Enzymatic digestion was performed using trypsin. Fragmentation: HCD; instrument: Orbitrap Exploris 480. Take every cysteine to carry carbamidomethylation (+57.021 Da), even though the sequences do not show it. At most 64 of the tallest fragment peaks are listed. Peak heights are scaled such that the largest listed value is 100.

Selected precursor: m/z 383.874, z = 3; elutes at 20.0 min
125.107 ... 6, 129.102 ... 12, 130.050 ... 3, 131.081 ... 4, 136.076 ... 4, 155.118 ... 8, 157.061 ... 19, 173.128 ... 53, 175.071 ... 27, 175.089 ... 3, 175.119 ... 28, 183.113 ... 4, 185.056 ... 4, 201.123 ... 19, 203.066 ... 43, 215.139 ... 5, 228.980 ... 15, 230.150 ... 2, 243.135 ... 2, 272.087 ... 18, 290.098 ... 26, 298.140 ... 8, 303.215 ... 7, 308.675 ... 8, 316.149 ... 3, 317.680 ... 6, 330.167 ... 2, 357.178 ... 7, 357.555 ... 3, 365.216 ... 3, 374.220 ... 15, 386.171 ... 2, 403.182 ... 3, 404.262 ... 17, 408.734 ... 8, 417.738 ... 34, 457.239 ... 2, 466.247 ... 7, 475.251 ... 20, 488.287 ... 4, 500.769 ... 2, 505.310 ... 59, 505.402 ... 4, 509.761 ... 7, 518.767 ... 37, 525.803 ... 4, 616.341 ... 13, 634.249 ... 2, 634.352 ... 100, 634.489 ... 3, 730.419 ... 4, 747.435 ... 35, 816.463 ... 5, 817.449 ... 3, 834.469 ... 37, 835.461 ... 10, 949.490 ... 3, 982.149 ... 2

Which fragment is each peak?
634.352 y5 | 505.310 y4 | 173.128 a2 | 203.066 int(SD) | 834.469 y7 | 518.767 y9++ | 747.435 y6 | 417.738 y7++ | 175.119 y1 | 175.071 int(SD-CO) | 290.098 int(SDS) | 475.251 y8++ | 201.123 b2 | 272.087 int(SDS-H2O) | 404.262 y3 | 374.220 y6++ | 616.341 y5-H2O | 308.675 y5-H2O++ | 298.140 b3-H2O | 408.734 y7-H2O++ | 303.215 y2 | 509.761 y9-H2O++ | 466.247 y8-H2O++ | 317.680 y5++ | 816.463 y7-H2O | 215.139 int(LE-CO) | 488.287 y4-NH3 | 185.056 int(SD-H2O) | 183.113 b2-H2O | 949.490 y8 | 365.216 y6-H2O++ | 817.449 y7-NH3 | 316.149 b3 | 403.182 b4 | 230.150 int(TK) | 243.135 int(LE) | 330.167 int(SLE)

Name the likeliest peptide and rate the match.
LSDSLETTKR [0.99]

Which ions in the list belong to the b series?
b2, b3 and b4.